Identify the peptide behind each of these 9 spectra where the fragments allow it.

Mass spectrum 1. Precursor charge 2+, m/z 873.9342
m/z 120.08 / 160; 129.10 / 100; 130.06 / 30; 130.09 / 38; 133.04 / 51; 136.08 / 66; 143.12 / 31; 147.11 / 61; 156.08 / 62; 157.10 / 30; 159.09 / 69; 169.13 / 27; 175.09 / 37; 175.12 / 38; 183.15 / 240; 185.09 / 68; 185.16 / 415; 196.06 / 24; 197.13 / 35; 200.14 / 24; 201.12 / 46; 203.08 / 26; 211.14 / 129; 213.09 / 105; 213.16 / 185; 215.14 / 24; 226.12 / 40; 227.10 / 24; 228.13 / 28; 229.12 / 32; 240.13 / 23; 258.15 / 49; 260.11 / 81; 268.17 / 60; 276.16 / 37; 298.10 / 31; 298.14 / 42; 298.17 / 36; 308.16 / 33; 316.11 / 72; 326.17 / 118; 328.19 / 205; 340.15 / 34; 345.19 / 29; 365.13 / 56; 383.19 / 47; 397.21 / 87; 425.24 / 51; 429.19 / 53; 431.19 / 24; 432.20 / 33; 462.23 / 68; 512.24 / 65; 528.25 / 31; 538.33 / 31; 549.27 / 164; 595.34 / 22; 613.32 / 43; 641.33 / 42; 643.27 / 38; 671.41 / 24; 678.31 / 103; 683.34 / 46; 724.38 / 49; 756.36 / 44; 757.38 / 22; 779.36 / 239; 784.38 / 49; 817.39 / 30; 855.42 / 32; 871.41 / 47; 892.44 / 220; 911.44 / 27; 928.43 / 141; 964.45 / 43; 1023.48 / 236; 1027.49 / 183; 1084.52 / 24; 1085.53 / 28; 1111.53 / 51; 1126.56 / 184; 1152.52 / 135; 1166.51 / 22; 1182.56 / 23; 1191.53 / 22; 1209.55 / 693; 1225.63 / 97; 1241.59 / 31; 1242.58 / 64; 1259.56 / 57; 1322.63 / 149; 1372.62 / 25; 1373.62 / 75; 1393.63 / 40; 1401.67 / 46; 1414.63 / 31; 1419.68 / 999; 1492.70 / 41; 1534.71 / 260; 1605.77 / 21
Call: LVDPLGEMLTESWEK
Reliability: likely, 75%
Marked peaks: y12 (1419.68) | y10 (1209.55) | a2 (185.16) | y13 (1534.71) | PL-CO internal (183.15) | y6 (779.36) | y8 (1023.48) | y7 (892.44) | b3 (328.19) | b2 (213.16) | y4 (549.27) | y11 (1322.63) | y9 (1152.52) | PL internal (211.14) | DPL internal (326.17) | DP internal (213.09) | y5 (678.31) | y1-H2O (129.10) | PLGE internal (397.21) | imm W (159.09) | DP-CO internal (185.09) | y3 (462.23) | y1 (147.11) | PLG internal (268.17) | b4 (425.24) | y2-H2O (258.15) | b7 (724.38) | DPLG internal (383.19) | y12-H2O (1401.67) | PLGEML internal (641.33) | y1-NH3 (130.09) | y2 (276.16) | LT-H2O internal (197.13) | PLGEM internal (528.25) | b5 (538.33) | y14^2+ (817.39) | LT internal (215.14) | LGEM internal (431.19) | b6 (595.34) | y10-H2O (1191.53)

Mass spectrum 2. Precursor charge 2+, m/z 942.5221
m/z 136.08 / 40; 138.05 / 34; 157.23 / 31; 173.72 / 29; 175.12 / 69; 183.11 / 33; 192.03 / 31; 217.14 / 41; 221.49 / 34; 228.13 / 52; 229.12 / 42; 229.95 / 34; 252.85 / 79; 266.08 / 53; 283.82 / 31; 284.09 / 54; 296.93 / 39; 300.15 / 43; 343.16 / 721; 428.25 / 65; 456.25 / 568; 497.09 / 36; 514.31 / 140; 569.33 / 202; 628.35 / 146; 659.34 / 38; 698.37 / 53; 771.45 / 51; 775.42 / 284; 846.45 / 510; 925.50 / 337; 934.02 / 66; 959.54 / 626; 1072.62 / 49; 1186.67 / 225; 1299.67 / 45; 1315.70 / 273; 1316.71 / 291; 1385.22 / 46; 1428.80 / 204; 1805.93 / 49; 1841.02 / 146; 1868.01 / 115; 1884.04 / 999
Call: (carb)-ALDLIENLLAFNPNKR
Reliability: very likely, 90%
Calculated monoisotopic mass: 1883.0265 Da
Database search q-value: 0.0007
From protein: Mitogen-activated protein kinase (NEMVEDRAFT_v1g116697, A7SFQ0)
Location: 282-297
Species: Nematostella vectensis
Marked peaks: precursor (1884.04) | b3 (343.16) | y8 (959.54) | b4 (456.25) | y7 (846.45) | b8 (925.50) | y11 isotope (1316.71) | y6 (775.42) | y11 (1315.70) | y10 (1186.67) | y12 (1428.80) | b5 (569.33) | y5 (628.35) | y4 (514.31) | y1 (175.12) | precursor-NH3^2+ (934.02) | a4 (428.25) | b6 (698.37) | b2 (228.13) | y13^2+ (771.45) | y9 (1072.62) | LD internal (229.12)

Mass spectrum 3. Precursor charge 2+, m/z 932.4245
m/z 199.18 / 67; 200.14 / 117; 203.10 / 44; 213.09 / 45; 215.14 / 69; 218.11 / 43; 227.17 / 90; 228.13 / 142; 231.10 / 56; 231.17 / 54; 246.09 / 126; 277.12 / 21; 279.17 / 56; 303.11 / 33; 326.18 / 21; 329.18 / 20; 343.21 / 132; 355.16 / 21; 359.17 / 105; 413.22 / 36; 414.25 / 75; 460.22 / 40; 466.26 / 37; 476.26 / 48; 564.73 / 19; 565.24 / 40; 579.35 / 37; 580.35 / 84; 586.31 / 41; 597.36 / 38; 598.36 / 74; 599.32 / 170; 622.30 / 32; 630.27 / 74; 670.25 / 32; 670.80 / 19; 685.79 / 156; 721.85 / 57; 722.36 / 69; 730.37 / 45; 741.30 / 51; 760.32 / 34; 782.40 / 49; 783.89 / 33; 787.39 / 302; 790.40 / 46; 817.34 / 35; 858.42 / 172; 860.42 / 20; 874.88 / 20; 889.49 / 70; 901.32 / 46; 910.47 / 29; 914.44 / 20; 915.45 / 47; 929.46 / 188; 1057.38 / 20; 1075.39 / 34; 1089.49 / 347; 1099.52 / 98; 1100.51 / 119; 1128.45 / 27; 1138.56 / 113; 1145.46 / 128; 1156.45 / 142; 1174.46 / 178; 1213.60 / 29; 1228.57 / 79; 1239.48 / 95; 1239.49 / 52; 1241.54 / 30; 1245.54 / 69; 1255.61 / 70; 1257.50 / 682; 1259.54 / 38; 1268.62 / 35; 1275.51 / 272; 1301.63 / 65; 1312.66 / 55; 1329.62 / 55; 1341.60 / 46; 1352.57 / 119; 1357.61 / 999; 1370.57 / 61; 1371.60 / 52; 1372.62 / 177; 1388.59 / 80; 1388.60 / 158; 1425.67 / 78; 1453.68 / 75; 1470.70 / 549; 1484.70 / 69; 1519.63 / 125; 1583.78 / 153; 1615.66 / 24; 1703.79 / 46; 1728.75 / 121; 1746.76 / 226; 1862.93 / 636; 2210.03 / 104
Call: EGASMGHAC(cam)SSVTLMNLV
Reliability: near certain, 99%
Calculated monoisotopic mass: 1862.8325 Da
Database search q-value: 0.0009
From protein: Uncharacterized protein (NEMVEDRAFT_v1g246312, A7SN52)
Location: 281-298
Species: Nematostella vectensis
Marked peaks: b13-H2O (1257.50) | b13 (1275.51) | b17 (1746.76) | b12 (1174.46) | b14-H2O^2+ (685.79) | b12-H2O (1156.45) | b15 (1519.63) | b17-H2O (1728.75) | LMN internal (359.17) | b14 (1388.59) | b14-H2O (1370.57) | y2 (231.17) | b8 (741.30) | y4 (476.26) | b9 (901.32) | TLMN internal (460.22) | b16^2+ (817.34) | b15^2+ (760.32) | b11 (1075.39) | b16-H2O (1615.66) | b11-H2O (1057.38)

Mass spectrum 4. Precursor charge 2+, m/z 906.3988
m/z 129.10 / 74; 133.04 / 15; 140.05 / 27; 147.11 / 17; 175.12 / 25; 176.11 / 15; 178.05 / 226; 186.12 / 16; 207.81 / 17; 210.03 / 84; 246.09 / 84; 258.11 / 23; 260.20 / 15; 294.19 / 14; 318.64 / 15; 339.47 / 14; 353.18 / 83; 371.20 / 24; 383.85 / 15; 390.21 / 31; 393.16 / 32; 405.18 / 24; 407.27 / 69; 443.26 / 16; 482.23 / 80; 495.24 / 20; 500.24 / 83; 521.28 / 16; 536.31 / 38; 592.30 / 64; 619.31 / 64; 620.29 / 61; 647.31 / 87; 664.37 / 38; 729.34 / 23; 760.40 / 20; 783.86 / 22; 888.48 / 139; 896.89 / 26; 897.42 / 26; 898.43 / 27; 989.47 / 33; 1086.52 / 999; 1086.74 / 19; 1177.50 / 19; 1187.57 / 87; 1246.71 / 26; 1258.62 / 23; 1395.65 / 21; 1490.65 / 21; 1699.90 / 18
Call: MNFC(cam)ATPPYHGSLC(cam)R via the M+1 peak
Reliability: near certain, 99%
Calculated monoisotopic mass: 1809.7749 Da
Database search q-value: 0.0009
From protein: Sorbitol dehydrogenase (NEMVEDRAFT_v1g193535, A7SU04)
Location: 79-93
Species: Nematostella vectensis
Marked peaks: y9 (1086.52) | y10 (1187.57) | b2 (246.09) | y5 (592.30) | y8 (989.47) | b3 (393.16) | precursor-H2O^2+ (896.89) | y1 (175.12) | y11 (1258.62) | y6 (729.34) | y8^2+ (495.24) | imm C(cam) (133.04)

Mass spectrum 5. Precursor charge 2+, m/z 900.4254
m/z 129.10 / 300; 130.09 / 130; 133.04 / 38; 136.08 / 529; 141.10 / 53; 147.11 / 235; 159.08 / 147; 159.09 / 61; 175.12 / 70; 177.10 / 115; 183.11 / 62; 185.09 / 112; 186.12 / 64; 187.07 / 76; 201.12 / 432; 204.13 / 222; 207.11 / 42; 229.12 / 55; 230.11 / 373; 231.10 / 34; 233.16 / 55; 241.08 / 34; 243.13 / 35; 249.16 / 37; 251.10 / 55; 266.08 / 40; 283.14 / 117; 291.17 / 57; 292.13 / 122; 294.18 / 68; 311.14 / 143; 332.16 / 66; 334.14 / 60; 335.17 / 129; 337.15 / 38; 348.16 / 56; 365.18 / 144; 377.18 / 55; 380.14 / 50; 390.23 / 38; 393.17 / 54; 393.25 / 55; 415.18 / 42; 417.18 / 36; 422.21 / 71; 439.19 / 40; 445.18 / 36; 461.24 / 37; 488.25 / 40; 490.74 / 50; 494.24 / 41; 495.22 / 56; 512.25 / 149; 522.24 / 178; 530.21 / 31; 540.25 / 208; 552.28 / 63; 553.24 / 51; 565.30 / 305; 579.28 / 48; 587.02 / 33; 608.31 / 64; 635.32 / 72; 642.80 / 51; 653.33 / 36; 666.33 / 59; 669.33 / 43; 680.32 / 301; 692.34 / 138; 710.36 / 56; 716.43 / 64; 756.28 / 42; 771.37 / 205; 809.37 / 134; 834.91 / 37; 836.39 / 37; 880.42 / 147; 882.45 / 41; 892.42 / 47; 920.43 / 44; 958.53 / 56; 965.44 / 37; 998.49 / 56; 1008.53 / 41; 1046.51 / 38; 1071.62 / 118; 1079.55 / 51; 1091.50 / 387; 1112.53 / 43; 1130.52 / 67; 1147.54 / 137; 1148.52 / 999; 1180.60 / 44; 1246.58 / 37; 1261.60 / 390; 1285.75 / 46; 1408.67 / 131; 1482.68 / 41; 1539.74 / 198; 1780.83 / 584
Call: EEGFEQAKDVLMSMGK via the M+1 peak
Reliability: very likely, 90%
Calculated monoisotopic mass: 1797.8277 Da
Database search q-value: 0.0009
From protein: 3-hydroxyisobutyrate dehydrogenase (NEMVEDRAFT_v1g178116, A7RHX8)
Location: 172-187
Species: Nematostella vectensis
Marked peaks: b12-H2O^2+ (680.32) | y1-H2O (129.10) | y1 (147.11) | y2 (204.13) | y8 (880.42) | y1-NH3 (130.09) | y3 (335.17) | y4 (422.21) | y2-H2O (186.12) | y6 (666.33) | y10 (1079.55) | y5 (553.24) | y9 (1008.53) | b11 (1246.58) | b4-H2O (445.18) | b2-H2O (241.08) | a2 (231.10)

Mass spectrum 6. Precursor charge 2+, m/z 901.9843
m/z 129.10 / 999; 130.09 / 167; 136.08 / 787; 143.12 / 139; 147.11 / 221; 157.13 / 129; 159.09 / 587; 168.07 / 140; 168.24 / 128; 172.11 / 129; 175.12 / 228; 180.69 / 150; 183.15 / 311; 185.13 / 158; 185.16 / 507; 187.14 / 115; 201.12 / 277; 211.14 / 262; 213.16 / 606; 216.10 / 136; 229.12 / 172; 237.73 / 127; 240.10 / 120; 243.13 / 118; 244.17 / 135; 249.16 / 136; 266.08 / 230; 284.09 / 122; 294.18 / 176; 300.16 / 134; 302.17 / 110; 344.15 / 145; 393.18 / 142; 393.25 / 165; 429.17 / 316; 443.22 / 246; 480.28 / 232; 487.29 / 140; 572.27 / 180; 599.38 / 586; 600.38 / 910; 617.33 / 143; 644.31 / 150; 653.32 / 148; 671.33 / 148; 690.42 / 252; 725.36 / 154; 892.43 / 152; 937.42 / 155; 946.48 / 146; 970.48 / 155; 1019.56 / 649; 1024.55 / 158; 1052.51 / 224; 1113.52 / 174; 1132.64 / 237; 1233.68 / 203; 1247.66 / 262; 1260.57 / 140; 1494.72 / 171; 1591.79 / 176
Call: IVDDLDLSQNPLSVFK
Reliability: near certain, 99%
Calculated monoisotopic mass: 1801.9462 Da
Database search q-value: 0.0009
From protein: Phytanoyl-CoA dioxygenase (NEMVEDRAFT_v1g164778, A7S038)
Location: 39-54
Species: Nematostella vectensis
Marked peaks: y1-H2O (129.10) | y9 (1019.56) | b2 (213.16) | a2 (185.16) | y11 (1247.66) | y6 (690.42) | b4 (443.22) | y10 (1132.64) | y4 (480.28) | y1 (147.11) | y2 (294.18) | b10 (1113.52) | y1-NH3 (130.09) | y3 (393.25) | b6 (671.33) | b6-H2O (653.32)

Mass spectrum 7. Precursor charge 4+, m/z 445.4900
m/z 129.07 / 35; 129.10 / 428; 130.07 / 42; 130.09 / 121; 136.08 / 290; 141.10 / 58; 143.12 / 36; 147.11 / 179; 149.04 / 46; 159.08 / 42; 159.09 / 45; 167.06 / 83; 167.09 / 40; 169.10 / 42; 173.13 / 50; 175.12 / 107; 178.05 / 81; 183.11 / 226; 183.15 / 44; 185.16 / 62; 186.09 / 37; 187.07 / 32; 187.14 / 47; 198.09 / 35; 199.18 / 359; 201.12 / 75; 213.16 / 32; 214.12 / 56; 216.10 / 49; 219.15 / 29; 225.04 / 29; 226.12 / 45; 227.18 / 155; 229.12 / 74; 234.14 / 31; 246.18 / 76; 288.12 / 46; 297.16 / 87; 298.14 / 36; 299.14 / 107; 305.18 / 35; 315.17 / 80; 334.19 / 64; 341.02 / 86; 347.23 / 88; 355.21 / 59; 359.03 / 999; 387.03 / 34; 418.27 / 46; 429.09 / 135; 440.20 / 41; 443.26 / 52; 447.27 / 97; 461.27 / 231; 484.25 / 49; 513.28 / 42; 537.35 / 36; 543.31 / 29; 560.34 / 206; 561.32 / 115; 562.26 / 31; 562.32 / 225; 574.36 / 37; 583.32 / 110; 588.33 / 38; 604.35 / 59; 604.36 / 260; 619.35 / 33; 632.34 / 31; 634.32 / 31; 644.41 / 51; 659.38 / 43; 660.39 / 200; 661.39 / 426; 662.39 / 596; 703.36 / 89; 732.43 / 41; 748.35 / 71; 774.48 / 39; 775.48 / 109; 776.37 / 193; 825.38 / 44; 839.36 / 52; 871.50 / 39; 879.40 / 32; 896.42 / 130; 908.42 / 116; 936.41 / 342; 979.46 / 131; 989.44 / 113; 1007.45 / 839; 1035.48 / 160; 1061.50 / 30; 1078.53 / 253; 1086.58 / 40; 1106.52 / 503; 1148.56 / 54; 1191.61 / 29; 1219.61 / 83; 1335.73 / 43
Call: (cam)-APTFHHMQVLVNTVK
Reliability: likely, 70%
Alternatives: APTFHH(cam)MQVLVNTVK [long shot, 10%]; APTFH(cam)HMQVLVNTVK [long shot, 10%]
These differ only in where the modification sits.
From protein: Vitellogenin (NEMVEDRAFT_v1g205229, A7S177)
Location: 642-656
Species: Nematostella vectensis
Marked peaks, assuming the first: b8 (1007.45) | b9 (1106.52) | y1-H2O (129.10) | a9 (1078.53) | y4 (461.27) | y5 (560.34) | y1 (147.11) | a8 (979.46) | y1-NH3 (130.09) | b8-H2O (989.44) | y3 (347.23) | VNT-H2O internal (297.16) | b10 (1219.61) | VNT internal (315.17) | y2 (246.18) | b6 (748.35) | y4-H2O (443.26) | b2 (226.12) | b7^2+ (440.20) | b1 (129.07) | b7 (879.40) | a10 (1191.61) | y5-NH3 (543.31)

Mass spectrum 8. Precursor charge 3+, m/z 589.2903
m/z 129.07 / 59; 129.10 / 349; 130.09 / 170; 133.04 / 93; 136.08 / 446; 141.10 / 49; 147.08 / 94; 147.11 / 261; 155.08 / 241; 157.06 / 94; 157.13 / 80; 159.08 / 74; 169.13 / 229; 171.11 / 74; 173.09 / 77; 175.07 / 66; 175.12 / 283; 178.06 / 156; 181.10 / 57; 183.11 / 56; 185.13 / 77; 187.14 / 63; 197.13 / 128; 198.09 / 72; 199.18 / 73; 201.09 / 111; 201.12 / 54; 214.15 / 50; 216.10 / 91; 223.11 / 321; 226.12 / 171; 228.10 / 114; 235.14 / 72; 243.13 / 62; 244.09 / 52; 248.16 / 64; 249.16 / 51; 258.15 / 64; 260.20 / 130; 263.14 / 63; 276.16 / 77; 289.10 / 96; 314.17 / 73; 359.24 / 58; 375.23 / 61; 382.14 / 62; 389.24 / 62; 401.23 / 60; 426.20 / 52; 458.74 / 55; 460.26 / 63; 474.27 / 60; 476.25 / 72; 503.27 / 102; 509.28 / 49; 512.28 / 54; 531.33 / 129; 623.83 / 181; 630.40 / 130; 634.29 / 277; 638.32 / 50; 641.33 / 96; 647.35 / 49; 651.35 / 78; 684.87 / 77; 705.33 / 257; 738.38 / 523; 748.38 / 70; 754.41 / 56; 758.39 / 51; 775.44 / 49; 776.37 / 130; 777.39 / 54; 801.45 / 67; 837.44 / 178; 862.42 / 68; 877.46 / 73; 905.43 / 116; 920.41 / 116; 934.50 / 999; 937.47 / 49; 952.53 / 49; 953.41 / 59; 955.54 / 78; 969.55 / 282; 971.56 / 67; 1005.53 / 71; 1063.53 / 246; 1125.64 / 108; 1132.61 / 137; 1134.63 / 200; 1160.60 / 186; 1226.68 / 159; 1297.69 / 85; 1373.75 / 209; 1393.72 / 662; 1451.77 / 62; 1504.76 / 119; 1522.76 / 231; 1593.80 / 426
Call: SYM(ox)AYYNNLVLKDR
Reliability: very likely, 90%
Calculated monoisotopic mass: 1764.8505 Da
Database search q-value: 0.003
From protein: Vitellogenin (NEMVEDRAFT_v1g205229, A7S177)
Location: 678-691
Species: Nematostella vectensis
Marked peaks: imm Y (136.08) | a2 (223.11) | y1 (175.12) | y9 (1134.63) | y5 (630.40) | y4 (531.33) | y10 (1297.69) | y11^2+ (684.87) | y8 (971.56) | y12-CH4SO (1451.77) | y12^2+ (758.39)

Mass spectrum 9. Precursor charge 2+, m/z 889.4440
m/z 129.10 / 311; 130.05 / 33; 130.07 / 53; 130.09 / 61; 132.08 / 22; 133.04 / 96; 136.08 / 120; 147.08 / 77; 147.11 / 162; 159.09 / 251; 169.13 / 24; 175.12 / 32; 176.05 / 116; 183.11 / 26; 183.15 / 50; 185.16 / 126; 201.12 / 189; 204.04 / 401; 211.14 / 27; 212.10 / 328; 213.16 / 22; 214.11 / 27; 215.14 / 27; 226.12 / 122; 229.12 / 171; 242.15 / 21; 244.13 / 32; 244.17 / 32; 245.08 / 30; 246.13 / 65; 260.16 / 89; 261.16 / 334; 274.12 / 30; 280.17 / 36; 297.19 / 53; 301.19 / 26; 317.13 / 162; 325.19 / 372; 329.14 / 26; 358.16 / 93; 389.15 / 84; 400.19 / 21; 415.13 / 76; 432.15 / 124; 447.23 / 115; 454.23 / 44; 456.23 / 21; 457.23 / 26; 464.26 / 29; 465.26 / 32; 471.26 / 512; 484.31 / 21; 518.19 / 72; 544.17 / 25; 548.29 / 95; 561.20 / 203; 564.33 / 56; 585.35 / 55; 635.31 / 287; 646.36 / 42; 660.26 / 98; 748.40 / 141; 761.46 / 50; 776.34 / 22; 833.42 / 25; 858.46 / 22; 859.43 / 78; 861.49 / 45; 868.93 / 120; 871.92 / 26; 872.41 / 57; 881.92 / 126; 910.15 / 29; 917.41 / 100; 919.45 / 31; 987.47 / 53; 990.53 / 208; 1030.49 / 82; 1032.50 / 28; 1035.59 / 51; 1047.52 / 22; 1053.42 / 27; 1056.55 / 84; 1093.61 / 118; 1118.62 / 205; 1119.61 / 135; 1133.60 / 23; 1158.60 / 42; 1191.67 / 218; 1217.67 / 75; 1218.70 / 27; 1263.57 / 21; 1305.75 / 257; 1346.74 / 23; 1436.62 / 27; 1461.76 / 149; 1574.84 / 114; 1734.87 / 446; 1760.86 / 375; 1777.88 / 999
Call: (carb)-C(cam)LDEVKEIISTWNK
Reliability: very likely, 90%
Calculated monoisotopic mass: 1776.8716 Da
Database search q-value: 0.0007
From protein: (S)-3-amino-2-methylpropionate transaminase (NEMVEDRAFT_v1g227385, A7SPT6)
Location: 224-237
Species: Nematostella vectensis
Marked peaks: precursor (1777.88) | b1 (204.04) | y2 (261.16) | y1-H2O (129.10) | y5 (635.31) | imm W (159.09) | y8 (990.53) | y9 (1118.62) | b4 (561.20) | y1 (147.11) | b2 (317.13) | y12 (1461.76) | y6 (748.40) | b3 (432.15) | a1 (176.05) | y3 (447.23) | y13 (1574.84) | b7 (917.41) | b5 (660.26) | imm C(cam) (133.04) | y4 (548.29) | LDE internal (358.16) | b8 (1030.49) | y10 (1217.67) | y1-NH3 (130.09) | y7 (861.49) | y2-NH3 (244.13) | LDEV internal (457.23) | y11 (1346.74) | KEII internal (484.31)

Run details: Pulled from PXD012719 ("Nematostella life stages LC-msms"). Sample origin: Nematostella vectensis. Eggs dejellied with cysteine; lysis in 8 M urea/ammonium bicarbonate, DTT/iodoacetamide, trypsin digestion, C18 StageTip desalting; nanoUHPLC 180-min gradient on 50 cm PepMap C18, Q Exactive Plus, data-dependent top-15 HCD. The digest was prepared with trypsin. Charge deconvolution was applied to those fragments whose charge was readable.